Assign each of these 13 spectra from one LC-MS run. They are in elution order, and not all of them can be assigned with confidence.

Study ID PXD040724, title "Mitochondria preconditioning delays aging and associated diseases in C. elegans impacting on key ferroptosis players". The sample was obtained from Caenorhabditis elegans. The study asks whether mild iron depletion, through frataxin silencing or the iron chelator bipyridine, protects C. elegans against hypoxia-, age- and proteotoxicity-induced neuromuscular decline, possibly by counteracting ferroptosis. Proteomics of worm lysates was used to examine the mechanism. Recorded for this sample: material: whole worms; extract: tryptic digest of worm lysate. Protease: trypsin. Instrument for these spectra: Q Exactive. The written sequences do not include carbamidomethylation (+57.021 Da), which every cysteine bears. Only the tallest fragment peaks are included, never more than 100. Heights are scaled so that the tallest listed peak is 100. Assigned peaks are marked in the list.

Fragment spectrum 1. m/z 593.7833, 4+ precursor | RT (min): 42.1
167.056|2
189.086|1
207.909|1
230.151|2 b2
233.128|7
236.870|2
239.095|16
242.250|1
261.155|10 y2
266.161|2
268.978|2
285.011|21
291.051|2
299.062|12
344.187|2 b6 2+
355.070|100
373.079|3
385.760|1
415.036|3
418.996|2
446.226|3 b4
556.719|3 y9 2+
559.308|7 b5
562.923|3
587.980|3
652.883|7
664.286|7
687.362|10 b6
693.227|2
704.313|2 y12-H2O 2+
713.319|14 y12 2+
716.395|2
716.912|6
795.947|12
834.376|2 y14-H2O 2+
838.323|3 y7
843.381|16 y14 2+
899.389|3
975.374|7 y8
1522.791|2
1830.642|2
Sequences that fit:
1) TKTDIQPYVTIHHNCGMDNK (highly likely)
Mods: only the fixed ones; Monoisotopic mass: 2371.1049 Da

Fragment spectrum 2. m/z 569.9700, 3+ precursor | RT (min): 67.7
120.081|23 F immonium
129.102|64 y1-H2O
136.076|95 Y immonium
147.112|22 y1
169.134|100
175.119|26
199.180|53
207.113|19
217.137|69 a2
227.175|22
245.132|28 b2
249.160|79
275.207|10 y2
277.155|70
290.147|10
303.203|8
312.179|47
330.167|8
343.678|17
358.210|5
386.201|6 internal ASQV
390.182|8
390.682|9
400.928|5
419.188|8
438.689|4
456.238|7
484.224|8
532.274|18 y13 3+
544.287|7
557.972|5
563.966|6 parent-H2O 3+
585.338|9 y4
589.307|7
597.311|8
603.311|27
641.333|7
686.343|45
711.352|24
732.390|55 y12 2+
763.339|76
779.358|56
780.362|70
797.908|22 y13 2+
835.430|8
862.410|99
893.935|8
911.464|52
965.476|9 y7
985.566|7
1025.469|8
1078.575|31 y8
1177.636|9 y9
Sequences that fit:
1) LMASQVLNHEYFKK (almost certain)
Mods: none; Monoisotopic mass: 1706.8814 Da

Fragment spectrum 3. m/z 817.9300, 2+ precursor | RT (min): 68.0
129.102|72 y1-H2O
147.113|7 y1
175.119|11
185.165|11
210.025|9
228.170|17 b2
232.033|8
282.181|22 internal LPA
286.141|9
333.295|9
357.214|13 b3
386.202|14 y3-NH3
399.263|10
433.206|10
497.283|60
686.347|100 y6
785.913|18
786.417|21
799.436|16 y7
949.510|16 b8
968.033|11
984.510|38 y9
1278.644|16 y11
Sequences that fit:
1) VKEFFGQLPADQQK (highly likely)
Mods: none; Monoisotopic mass: 1633.8464 Da

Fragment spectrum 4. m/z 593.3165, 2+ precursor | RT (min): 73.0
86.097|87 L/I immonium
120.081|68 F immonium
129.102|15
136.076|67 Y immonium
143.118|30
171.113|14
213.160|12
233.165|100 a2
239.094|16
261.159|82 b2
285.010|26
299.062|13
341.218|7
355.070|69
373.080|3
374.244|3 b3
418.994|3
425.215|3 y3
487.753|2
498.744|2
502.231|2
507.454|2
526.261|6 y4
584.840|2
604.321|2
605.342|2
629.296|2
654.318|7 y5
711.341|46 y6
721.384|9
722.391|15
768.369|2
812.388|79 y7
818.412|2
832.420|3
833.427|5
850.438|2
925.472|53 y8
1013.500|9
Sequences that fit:
1) FLITGQTYSR (almost certain)
Mods: none; Monoisotopic mass: 1184.6190 Da

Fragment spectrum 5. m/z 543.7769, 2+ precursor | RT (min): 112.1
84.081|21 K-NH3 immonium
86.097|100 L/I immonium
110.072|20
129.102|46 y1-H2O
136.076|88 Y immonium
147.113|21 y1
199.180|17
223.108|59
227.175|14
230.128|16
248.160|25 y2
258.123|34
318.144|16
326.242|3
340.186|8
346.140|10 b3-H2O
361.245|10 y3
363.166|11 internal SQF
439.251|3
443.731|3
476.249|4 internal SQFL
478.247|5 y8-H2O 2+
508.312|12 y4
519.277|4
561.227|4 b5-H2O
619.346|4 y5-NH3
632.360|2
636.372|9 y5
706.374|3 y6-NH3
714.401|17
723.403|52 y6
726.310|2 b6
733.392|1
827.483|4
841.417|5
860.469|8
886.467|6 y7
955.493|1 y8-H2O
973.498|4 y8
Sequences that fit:
1) (ac)-ASYSQFLTK (almost certain)
Mods: acetylation on the N-terminus; Monoisotopic mass: 1085.5393 Da

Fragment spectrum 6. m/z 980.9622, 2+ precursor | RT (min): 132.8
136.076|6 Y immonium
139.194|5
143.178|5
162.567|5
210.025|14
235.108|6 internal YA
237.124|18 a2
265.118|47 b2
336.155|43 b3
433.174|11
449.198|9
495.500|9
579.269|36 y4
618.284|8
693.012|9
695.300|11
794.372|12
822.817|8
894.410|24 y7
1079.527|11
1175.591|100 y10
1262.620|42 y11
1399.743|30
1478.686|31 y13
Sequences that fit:
1) TYAFSESPLATVDCPFR (highly likely)
Mods: only the fixed ones; Monoisotopic mass: 1959.9037 Da

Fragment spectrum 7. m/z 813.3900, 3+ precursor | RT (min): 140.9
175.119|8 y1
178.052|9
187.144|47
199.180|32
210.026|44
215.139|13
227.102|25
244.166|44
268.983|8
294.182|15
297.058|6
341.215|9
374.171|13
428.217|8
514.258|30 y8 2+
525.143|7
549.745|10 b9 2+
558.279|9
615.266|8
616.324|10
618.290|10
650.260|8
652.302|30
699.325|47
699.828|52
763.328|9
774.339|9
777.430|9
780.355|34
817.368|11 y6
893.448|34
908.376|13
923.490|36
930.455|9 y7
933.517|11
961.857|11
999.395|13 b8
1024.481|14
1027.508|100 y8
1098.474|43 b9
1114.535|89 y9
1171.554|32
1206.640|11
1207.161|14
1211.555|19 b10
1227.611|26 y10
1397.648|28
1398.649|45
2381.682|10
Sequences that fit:
1) AVHCLEECVLISPLNSMYFR (highly likely)
Mods: only the fixed ones; Monoisotopic mass: 2437.1592 Da
Looks chimeric with: IIPEFMIQGGDFTR [z=2] - y6 652.30, y8 893.45, y10 1171.55, y12 1397.65

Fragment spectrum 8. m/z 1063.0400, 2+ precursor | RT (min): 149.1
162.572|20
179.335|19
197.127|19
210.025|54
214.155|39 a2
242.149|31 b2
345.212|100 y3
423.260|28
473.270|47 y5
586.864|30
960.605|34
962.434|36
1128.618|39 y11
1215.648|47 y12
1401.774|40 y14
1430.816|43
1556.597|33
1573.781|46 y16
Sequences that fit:
1) QIYFGDSVSDVQSILGAPTK (highly likely)
Mods: none; Monoisotopic mass: 2124.0739 Da

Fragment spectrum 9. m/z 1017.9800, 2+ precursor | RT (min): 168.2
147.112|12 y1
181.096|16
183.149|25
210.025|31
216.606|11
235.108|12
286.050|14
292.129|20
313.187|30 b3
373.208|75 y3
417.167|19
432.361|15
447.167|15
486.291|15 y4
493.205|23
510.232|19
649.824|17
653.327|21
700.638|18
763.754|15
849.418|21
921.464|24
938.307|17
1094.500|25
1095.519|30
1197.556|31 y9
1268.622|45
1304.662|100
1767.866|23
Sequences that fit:
1) ALQFCFAFEQFCLPEK (highly likely)
Mods: only the fixed ones; Monoisotopic mass: 2033.9379 Da

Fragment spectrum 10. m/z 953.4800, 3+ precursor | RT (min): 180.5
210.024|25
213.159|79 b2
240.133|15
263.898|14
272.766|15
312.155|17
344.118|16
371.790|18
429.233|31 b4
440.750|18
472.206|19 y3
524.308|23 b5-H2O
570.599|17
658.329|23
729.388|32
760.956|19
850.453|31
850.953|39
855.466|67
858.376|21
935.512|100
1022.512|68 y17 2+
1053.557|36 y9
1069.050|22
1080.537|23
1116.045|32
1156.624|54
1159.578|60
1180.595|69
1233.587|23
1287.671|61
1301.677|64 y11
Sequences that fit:
1) VIESLSADPNTMLWTFGIVALQHCR (highly likely)
Mods: only the fixed ones; Monoisotopic mass: 2857.4255 Da

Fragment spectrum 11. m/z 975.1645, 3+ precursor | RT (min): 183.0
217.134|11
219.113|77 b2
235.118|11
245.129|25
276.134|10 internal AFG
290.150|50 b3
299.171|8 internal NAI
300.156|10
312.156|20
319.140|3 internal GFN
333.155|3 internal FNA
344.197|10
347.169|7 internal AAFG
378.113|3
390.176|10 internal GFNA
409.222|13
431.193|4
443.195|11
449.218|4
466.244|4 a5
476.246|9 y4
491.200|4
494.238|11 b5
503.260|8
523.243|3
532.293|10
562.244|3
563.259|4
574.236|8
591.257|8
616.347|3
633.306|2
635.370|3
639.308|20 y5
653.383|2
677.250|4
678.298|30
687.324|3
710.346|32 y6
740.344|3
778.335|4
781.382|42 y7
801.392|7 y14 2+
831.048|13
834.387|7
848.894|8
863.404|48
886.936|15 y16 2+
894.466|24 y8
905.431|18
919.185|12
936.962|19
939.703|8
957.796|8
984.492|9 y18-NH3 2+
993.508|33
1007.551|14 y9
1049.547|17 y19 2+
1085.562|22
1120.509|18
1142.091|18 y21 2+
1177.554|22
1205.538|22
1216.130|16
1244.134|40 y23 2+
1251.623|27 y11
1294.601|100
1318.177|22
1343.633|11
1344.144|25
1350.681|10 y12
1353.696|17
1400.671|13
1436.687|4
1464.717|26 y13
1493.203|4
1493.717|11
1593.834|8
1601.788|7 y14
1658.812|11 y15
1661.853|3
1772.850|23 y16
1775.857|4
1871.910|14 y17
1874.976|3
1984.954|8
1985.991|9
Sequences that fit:
1) FAAFGFNAIIVNGHNVDELLAAYETAR (almost certain)
Mods: none; Monoisotopic mass: 2922.4664 Da

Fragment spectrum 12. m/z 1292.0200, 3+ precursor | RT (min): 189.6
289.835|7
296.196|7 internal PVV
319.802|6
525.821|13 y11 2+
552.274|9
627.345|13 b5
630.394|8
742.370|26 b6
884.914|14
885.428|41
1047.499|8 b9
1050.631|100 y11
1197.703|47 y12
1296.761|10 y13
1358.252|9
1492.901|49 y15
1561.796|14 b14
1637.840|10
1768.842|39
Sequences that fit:
1) REDLIDGTFSLSNIGNIGGTYASPVVFPPQVAIGAIGK (about even)

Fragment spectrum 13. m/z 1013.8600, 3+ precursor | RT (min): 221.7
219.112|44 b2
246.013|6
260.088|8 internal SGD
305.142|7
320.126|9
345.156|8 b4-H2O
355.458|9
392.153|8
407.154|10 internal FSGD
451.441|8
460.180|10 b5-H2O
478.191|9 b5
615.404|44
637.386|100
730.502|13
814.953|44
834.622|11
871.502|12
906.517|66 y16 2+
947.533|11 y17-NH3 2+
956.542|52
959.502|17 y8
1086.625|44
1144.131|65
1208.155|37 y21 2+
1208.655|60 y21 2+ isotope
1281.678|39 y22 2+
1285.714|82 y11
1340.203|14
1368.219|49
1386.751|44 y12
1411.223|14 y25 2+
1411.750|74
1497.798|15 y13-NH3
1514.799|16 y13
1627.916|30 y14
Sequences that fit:
1) AFSGDFEDFLVALLQTPTKLDVTELNR (highly likely)
Mods: none; Monoisotopic mass: 3038.5601 Da